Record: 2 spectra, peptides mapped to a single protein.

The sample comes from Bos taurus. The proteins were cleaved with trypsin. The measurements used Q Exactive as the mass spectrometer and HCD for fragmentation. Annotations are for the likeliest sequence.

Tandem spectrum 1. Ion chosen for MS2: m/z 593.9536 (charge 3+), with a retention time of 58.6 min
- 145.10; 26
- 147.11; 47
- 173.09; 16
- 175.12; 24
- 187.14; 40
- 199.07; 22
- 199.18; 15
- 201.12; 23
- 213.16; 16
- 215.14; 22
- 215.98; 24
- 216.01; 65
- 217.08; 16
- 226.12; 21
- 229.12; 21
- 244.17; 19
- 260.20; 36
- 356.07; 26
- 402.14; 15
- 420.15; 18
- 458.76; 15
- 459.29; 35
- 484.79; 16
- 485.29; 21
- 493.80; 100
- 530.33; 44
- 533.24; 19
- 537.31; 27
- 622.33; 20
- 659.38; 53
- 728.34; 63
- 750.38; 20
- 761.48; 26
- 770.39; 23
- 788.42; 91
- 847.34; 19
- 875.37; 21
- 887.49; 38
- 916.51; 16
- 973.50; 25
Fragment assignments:
m/z 147.11: y(1) +K
m/z 260.20: y(2) +L
m/z 459.29: y(4) +AQ
m/z 530.33: y(5) +A
m/z 659.38: y(6) +E
m/z 788.42: y(7) +E
m/z 887.49: y(8) +V
m/z 420.15: b(4)
m/z 533.24: b(5) +L
m/z 770.39: y(7)-H2O
m/z 402.14: b(4)-H2O
m/z 875.37: b(9)-H2O
Putative peptide: C(+57.02)TSALGSSEVEEAAQLK
How sure: near certain, 99%

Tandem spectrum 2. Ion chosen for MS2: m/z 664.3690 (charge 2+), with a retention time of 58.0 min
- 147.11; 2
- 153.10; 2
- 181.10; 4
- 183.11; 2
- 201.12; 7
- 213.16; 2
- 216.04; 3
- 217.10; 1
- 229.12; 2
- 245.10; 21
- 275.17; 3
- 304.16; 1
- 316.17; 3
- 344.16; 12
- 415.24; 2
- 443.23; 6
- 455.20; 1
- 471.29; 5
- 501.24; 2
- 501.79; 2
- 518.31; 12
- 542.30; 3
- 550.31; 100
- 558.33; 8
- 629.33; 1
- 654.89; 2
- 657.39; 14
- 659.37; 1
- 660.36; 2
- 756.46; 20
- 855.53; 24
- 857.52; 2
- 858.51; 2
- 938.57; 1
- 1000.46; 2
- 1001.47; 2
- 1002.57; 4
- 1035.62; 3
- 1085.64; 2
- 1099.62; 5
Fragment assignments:
m/z 147.11: y(1) +K
m/z 275.17: y(3) +GA
m/z 471.29: y(5) +PV
m/z 558.33: y(6) +S
m/z 657.39: y(7) +V
m/z 756.46: y(8) +V
m/z 855.53: y(9) +V
m/z 1002.57: y(10) +M(+15.99)
m/z 1099.62: y(11) +P
m/z 550.31: y(11)^2
m/z 229.12: b(2) +EV
m/z 1035.62: y(11)-CH4SO
m/z 518.31: y(11)-CH4SO^2
m/z 455.20: b(4)-H2O
m/z 201.12: a(2)
m/z 217.10: int(PM(+15.99)-CO)
m/z 245.10: int(PM(+15.99))
m/z 344.16: int(VPM(+15.99))
m/z 443.23: int(VPM(+15.99)V)
m/z 542.30: int(PM(+15.99)VVV)
m/z 629.33: int(PM(+15.99)VVVS)
Putative peptide: EVPM(+15.99)VVVSPVGAK
How sure: near certain, 99%

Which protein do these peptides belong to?
Ribosome binding protein 1 (RRBP1, F1MDC1).